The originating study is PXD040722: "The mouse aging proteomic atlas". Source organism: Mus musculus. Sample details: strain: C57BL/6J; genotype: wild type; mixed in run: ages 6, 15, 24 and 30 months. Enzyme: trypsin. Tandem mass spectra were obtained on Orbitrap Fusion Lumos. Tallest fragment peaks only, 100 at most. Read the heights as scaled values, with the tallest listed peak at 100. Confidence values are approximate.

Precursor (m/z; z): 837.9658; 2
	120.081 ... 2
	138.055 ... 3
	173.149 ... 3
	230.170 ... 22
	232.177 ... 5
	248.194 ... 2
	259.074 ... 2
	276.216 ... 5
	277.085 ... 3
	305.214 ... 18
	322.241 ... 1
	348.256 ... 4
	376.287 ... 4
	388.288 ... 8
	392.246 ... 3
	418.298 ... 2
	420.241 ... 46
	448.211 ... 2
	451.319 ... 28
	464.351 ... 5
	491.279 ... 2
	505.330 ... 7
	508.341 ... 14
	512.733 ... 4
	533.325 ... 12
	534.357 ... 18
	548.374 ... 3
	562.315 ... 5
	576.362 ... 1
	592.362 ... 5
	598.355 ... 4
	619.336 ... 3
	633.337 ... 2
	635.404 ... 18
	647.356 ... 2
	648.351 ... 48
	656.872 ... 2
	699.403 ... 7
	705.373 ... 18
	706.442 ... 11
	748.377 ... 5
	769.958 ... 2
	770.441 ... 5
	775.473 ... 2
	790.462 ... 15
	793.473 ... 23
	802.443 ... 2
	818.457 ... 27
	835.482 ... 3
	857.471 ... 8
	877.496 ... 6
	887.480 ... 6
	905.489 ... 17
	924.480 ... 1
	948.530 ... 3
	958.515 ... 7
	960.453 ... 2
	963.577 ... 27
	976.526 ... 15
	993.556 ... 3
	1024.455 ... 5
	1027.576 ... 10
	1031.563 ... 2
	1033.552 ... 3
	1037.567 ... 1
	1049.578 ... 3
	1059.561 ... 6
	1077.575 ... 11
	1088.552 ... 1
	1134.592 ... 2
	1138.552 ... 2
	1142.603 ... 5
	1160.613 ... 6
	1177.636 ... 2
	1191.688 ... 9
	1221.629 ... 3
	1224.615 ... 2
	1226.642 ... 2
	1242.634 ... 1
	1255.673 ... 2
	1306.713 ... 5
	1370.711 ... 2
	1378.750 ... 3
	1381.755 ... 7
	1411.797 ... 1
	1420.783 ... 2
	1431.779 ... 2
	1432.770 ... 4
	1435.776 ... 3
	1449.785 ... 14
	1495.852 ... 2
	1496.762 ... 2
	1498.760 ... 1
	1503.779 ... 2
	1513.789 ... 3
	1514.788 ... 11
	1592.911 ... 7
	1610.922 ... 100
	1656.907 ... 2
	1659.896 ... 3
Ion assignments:
- 305.21: whole tag
- 392.25: a1
- 420.24: b1
- 451.32: y1
- 505.33: a2
- 533.33: b2
- 534.36: y2-CH4SO
- 598.36: y2
- 619.34: y9-H2O++
- 635.40: y3-CH4SO
- 648.35: b3
- 699.40: y3
- 705.37: b4
- 706.44: y4-CH4SO
- 770.44: y4
- 790.46: a5
- 793.47: y5-CH4SO
- 818.46: b5
- 857.47: y5
- 877.50: a6
- 887.48: b6-H2O
- 905.49: b6
- 948.53: a7
- 958.52: b7-H2O
- 963.58: y7-CH4SO
- 976.53: b7
- 1027.58: y7
- 1049.58: a8
- 1059.56: b8-H2O
- 1077.58: b8
- 1142.60: y8
- 1160.61: b9-CH4SO
- 1191.69: y9-CH4SO
- 1224.62: b9
Rank 1: [TMTpro]-DIDGLSATM[Oxidation]K[TMTpro] 99%
Molecular formula: C59[13C]14H125N13[15N]4O24S
Monoisotopic mass: 1673.9155 Da
Mass error: +0.9 ppm
Backbone bonds with an ion: 9 of 9
Protein: Mitochondrial potassium channel (Ccdc51, Q3URS9)
Organism: Mus musculus
Order not shown by the fragments: none